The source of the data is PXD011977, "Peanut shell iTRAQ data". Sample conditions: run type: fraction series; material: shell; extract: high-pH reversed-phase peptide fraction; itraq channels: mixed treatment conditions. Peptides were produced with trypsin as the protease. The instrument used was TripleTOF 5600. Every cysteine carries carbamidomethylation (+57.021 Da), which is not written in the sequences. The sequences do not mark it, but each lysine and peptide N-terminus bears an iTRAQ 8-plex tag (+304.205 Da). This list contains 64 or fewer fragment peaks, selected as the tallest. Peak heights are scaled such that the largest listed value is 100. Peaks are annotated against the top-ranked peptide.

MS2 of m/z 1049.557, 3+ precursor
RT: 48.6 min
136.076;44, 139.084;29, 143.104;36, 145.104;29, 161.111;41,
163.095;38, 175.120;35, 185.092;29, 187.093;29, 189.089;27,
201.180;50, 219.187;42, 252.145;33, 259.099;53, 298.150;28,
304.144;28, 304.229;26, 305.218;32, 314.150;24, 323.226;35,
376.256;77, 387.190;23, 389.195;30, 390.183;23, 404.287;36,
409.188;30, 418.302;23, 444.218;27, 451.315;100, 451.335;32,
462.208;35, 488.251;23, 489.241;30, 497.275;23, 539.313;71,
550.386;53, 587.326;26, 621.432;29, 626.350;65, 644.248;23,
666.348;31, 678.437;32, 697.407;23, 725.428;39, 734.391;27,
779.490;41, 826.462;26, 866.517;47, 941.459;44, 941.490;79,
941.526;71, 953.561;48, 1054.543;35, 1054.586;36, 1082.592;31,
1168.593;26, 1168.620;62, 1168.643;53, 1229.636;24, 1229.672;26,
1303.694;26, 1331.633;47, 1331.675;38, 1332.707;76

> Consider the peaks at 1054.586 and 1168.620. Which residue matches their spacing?
A gap of 114.034 fits asparagine (N), residue mass 114.043.

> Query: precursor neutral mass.
With 1.00728 as the proton mass, (m/z − 1.00728) × 3 = 3145.649 Da.

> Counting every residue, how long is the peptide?
It contains 24 residues.

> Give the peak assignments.
136.076 [Y immonium]; 376.256 [b(1)]; 451.315 [y(1)]; 488.251 [int LNYP]; 539.313 [b(2)]; 550.386 [y(2)]; 621.432 [y(3)]; 626.350 [b(3)]; 678.437 [y(4)]; 734.391 [y(12)-NH3++]; 779.490 [y(5)]; 826.462 [b(5)]; 866.517 [y(6)]; 941.490 [b(6)]; 953.561 [y(7)]; 1054.586 [b(7)]; 1082.592 [y(8)]; 1168.620 [b(8)]; 1229.672 [y(9)]; 1331.675 [b(9)]

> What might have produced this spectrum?
AYSVTDLNYPSFGVVFESSTGAVK, firm

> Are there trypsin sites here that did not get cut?
No missed cleavages.